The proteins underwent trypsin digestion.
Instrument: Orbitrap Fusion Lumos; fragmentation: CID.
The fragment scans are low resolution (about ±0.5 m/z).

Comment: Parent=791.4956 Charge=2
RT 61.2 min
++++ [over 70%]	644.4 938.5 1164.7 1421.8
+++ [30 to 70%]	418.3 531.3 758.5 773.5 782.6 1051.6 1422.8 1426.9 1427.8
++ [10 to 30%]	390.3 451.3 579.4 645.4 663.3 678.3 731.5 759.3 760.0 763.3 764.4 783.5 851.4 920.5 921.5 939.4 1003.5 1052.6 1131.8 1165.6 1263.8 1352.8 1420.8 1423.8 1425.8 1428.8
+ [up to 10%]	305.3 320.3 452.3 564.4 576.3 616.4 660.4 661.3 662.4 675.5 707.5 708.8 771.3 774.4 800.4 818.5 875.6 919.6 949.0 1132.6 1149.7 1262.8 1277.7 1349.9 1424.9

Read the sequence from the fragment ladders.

The neutral mass is 1580.977 Da for the 2+ precursor at m/z 791.4956.

y series, reading in from the C-terminus, initial value water plus a proton (19.018):
y1 451.3: +432.3 = K(+304.21)
y2 579.4: +128.1 = Q
y3 707.5: +128.1 = Q
y4 764.4: +56.9 = G
y5 851.4: +87.0 = S
y6 938.5: +87.1 = S
y7 1051.6: +113.1 = L/I
y8 1164.7: +113.1 = L/I
Intact peptide (MH+) less the final y ion: 417.3 = L/I with the terminal +304.21

b ladder (N-terminus first), start = proton (1.007):
b1 418.3: +417.3 = L/I with the terminal +304.21
b2 531.3: +113.0 = L/I
b3 644.4: +113.1 = L/I
b4 731.5: +87.1 = S
b5 818.5: +87.0 = S
b6 875.6: +57.1 = G
b7 1003.5: +127.9 = Q
b8 1131.8: +128.3 = Q
From the end of the b ladder to the whole peptide (MH+, less water): 432.2 = K(+304.21)

The spectrum matches (+304.21)-ILISSGQQK(+304.21), whose calculated mass is 1580.975 Da. The ladders do not distinguish L from I.

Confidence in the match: confident, 99%
Matched peaks:
ion	m/z
y8	1164.7
y6	938.5
b3	644.4
b1	418.3
precursor-H2O^2	782.6
y7	1051.6
b2	531.3
y5	851.4
y1	451.3
y8 M+1	1165.6
b8	1131.8
y4	764.4
b3 M+1	645.4
b4	731.5
a1	390.3
y2	579.4
y6 M+1	939.4
y6-NH3	921.5
y7 M+1	1052.6
y6-H2O	920.5
b7	1003.5
a3	616.4
b5-H2O	800.4
b5	818.5
b6	875.6
b8 M+1	1132.6
y3	707.5
y1 M+1	452.3